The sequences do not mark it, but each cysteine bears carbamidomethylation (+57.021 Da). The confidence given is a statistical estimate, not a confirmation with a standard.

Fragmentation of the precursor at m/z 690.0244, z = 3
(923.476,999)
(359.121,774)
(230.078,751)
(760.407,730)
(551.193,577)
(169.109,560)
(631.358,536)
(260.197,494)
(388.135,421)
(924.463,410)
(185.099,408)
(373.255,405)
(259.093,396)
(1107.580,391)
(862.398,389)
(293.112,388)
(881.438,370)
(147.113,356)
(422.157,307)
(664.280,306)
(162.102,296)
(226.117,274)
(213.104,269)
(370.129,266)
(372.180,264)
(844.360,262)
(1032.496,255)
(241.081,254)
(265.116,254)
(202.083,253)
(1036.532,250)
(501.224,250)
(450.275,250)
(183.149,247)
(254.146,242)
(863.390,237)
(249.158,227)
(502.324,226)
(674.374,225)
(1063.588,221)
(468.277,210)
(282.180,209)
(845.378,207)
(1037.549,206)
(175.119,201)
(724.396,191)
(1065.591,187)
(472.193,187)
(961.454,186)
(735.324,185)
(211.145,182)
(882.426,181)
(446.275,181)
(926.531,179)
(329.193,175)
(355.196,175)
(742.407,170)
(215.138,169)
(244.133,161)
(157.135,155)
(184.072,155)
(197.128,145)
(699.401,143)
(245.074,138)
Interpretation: NDEIDKFVALYEEEIIK
Certainty: 99%
Competing matches: n/a
Modifications: none; Elemental formula: C94H146N20O32; Error: +4.9 ppm; Share of listed intensity explained: 42%; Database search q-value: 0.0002; Precursor neutral mass: 2067.051 Da; Order not fixed by the main ion series: N1-D2, I4-F7, E14-I15
Fragment assignments: y7 = 923.476, b3 = 359.121, b2 = 230.078, y6 = 760.407, y5 = 631.358, y2 = 260.197, internal EEE = 388.135, y9 = 1107.580, b7 = 862.398, y1 = 147.113, internal YEE = 422.157, internal EEI = 372.180, b9 = 1032.496, a2 = 202.083, internal EEEI = 501.224, y4 = 502.324, b7-NH3 = 845.378, b8 = 961.454, internal KFVA = 446.275, y6-H2O = 742.407

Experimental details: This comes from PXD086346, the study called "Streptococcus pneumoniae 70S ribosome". The sample material stems from Streptococcus pneumoniae TIGR4. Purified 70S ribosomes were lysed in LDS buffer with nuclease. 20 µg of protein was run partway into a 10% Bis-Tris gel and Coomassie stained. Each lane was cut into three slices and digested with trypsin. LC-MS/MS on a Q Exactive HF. Conditions of this sample: strain: TIGR4; material: purified 70S ribosome; extract: in-gel trypsin digest, three gel slices. The proteins had been digested by trypsin. The instrument was Q Exactive HF.